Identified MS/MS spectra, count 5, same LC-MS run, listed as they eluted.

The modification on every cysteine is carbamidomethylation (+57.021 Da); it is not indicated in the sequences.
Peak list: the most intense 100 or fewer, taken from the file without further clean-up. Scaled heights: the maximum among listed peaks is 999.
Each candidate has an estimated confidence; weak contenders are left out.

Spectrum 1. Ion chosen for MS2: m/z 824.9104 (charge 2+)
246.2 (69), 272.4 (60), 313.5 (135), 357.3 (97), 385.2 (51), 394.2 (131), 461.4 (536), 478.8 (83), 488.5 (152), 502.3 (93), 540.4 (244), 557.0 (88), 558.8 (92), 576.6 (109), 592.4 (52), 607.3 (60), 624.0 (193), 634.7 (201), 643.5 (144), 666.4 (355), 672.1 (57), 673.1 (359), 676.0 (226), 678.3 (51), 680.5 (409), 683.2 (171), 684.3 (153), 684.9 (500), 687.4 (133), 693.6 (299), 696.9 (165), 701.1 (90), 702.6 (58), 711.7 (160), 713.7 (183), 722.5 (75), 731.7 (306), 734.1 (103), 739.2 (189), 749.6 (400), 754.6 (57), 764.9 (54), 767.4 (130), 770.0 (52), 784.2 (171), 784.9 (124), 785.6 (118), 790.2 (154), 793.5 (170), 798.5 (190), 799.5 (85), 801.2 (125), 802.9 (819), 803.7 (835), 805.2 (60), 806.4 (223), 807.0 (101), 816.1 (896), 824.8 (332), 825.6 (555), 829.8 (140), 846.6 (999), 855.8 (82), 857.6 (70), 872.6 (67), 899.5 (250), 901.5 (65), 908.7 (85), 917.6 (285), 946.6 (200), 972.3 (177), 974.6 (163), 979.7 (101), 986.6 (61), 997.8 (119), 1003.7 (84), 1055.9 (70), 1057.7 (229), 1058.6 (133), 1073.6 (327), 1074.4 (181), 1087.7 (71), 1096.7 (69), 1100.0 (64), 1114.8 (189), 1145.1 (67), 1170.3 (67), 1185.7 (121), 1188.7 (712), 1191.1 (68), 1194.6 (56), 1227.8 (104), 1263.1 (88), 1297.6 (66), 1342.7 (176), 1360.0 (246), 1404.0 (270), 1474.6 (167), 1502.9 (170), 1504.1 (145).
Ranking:
* TSTPSTRN[+0.9840]GAVDSQVK | secure
Intensity explained: 37%; Cleavages seen: 8 of 15; Neutral mass: 1647.806 Da
Fragment ions: 246.2: y2, 272.4: b3-H2O, 461.4: y4, 576.6: y5, 680.5: y13^2, 702.6: b14^2, 713.7: b7-H2O, 731.7: b7, 785.6: y8-H2O, 803.7: y8, 816.1: precursor-H2O^2, 846.6: b8, 901.5: y9-NH3, 974.6: b10, 1055.9: b11-H2O, 1057.7: y10-NH3, 1058.6: y10-NH3 isotope, 1073.6: b11, 1188.7: b12, 1360.0: y13, 1404.0: b14, 1502.9: b15, 1504.1: b15 isotope

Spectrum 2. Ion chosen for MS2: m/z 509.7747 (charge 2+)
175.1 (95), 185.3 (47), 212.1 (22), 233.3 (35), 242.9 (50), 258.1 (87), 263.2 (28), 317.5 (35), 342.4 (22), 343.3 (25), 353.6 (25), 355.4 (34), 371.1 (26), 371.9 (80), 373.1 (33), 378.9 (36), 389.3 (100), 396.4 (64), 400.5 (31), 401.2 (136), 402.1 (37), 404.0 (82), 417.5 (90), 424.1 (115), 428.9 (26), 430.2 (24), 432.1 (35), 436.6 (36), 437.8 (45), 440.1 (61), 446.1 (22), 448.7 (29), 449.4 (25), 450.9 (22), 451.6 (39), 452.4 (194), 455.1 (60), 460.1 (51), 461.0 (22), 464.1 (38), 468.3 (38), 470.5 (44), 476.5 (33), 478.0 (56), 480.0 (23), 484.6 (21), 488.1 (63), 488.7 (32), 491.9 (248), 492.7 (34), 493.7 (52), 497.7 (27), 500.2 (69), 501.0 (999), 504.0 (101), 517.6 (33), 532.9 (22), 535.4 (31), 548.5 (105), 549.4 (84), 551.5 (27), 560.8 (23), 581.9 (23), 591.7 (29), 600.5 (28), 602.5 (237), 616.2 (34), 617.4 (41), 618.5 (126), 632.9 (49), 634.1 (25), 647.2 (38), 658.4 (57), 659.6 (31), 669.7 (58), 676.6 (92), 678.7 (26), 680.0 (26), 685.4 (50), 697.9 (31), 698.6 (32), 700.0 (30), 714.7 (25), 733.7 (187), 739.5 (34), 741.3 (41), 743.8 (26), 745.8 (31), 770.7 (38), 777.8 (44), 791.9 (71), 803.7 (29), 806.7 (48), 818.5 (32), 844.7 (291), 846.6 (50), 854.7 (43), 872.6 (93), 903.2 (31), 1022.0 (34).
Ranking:
* N[+0.9840]GLDTKIEK | secure
Intensity explained: 37%; Cleavages seen: 6 of 8; Neutral mass: 1017.535 Da
Fragment ions: 258.1: a3 or y2-H2O, 389.3: y3, 401.2: b4, 402.1: b4 isotope, 424.1: y7^2, 452.4: y8^2, 501.0: precursor-H2O^2, 600.5: y5-H2O, 602.5: a6, 618.5: y5, 733.7: y6, 846.6: y7, 872.6: b8

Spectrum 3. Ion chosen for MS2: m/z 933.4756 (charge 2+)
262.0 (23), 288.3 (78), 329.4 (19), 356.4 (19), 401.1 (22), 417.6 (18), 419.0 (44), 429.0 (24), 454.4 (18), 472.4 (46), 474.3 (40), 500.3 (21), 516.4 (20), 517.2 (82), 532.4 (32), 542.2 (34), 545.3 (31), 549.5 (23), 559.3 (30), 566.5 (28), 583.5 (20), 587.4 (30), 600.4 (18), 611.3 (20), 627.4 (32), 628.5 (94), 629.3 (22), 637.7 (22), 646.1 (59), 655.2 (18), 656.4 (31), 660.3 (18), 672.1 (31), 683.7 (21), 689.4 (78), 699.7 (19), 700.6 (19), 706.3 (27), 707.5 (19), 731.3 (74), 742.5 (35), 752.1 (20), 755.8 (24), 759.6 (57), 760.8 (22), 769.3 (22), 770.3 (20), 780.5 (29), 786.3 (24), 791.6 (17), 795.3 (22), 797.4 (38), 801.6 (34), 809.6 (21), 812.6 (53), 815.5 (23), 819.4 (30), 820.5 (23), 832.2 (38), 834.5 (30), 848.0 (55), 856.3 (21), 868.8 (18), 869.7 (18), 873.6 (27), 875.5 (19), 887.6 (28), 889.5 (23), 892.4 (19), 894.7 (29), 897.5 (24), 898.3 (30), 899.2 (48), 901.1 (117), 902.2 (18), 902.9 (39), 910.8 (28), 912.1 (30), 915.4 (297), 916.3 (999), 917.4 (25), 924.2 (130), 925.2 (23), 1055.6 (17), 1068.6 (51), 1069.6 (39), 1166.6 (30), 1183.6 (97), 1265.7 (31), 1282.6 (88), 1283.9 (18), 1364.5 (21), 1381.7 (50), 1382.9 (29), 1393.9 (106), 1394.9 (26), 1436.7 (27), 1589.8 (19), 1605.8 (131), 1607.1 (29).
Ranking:
* AVANQVVDNYYRPDLK via the M+1 peak | probable
Intensity explained: 22%; Cleavages seen: 8 of 15; Taxon: Arabidopsis thaliana; Neutral mass: 1864.937 Da (M+1 peak)
Fragment ions: 472.4: y4, 566.5: b6-NH3, 628.5: y5, 780.5: b8-NH3, 791.6: y6, 797.4: b8, 924.2: precursor-H2O^2, 1068.6: y8, 1069.6: y8 isotope, 1166.6: y9-NH3, 1183.6: y9, 1265.7: y10-NH3, 1282.6: y10, 1381.7: y11, 1393.9: b12, 1394.9: b12 isotope, 1605.8: b14

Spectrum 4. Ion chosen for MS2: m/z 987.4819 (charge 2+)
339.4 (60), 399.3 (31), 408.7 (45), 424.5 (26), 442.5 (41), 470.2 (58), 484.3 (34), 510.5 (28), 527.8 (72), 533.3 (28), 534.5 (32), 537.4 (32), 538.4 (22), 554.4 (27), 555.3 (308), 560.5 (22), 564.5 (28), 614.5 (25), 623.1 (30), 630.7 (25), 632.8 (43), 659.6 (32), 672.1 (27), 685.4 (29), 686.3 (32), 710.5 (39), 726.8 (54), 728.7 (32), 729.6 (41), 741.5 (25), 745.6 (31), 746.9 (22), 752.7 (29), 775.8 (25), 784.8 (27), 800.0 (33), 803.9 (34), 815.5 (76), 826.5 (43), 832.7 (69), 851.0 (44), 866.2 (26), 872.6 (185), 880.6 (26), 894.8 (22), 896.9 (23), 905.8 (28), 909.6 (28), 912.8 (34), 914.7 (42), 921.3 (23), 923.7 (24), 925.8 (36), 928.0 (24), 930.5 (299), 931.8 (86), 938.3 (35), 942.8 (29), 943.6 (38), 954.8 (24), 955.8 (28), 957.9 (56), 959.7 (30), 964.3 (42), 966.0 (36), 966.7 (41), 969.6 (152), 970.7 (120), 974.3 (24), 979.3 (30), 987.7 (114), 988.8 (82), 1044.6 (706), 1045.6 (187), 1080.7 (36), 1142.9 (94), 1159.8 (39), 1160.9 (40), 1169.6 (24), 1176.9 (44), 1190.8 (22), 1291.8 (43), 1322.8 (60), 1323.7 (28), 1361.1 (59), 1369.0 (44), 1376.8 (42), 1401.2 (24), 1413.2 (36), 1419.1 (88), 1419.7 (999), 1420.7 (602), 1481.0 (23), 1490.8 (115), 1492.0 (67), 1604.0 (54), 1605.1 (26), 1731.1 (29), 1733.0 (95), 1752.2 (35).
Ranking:
* LKELAPYDPDW[+31.9898]YYIR | probable
Intensity explained: 52%; Cleavages seen: 9 of 14; Neutral mass: 1972.949 Da
Fragment ions: 484.3: b4, 537.4: b5-H2O, 555.3: b5, 614.5: y4, 832.7: y5, 930.5: b8 or y6-NH3, 1044.6: y7, 1045.6: y7 isotope, 1142.9: b10, 1159.8: y8, 1322.8: y9, 1323.7: y9 isotope, 1419.7: y10, 1420.7: y10 isotope, 1490.8: y11, 1604.0: y12, 1605.1: y12 isotope, 1733.0: y13

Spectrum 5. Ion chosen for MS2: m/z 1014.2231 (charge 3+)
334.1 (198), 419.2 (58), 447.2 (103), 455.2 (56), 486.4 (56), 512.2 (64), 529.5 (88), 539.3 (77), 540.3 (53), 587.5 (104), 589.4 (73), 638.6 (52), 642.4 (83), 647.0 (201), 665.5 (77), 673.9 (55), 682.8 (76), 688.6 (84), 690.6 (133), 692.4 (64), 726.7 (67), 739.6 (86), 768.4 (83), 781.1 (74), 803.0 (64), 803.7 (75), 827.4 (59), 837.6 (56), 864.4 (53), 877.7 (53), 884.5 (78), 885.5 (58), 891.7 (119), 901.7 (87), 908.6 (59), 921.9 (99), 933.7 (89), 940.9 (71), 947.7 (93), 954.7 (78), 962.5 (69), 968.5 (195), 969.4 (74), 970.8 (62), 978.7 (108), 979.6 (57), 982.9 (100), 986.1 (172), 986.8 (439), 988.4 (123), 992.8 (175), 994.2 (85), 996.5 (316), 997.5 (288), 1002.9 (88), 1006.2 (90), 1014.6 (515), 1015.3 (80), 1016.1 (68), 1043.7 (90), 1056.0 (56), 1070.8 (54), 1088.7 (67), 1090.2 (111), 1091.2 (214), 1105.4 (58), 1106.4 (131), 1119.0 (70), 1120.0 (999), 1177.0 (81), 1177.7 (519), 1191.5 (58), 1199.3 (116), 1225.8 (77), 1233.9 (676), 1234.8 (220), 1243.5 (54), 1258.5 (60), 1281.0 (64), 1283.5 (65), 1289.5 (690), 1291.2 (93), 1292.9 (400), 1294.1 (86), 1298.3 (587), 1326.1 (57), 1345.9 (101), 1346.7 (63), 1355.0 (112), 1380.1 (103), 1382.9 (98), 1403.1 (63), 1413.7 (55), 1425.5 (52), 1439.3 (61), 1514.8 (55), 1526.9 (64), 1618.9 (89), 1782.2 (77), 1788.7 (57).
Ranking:
* M[+15.9949]EGIQLN[+0.9840]GPIPISFFSPPQLQTVILKR | probable
Intensity explained: 29%; Cleavages seen: 14 of 26; Neutral mass: 3039.647 Da
Fragment ions: 334.1: b3, 419.2: a4, 447.2: b4, 529.5: y4, 647.0: y11^2, 688.6: b6, 690.6: y12^2, 837.6: y14^2, 970.8: y8, 986.1: y17^2, 1091.2: y19^2, 1120.0: y20^2, 1177.0: y21^2, 1233.9: y22^2, 1292.9: y11, 1294.1: y11 isotope, 1382.9: y25^2, 1514.8: b14, 1526.9: y13

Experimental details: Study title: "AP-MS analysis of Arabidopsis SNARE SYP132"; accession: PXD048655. Source species: Arabidopsis thaliana. Recorded for this sample: material: plasma membrane fraction, GFP-trap co-immunoprecipitate. Digestion was done with trypsin. MS2 spectra: CID, acquired on LTQ Orbitrap Elite. Low-resolution MS/MS; allow 0.5 m/z on fragment masses.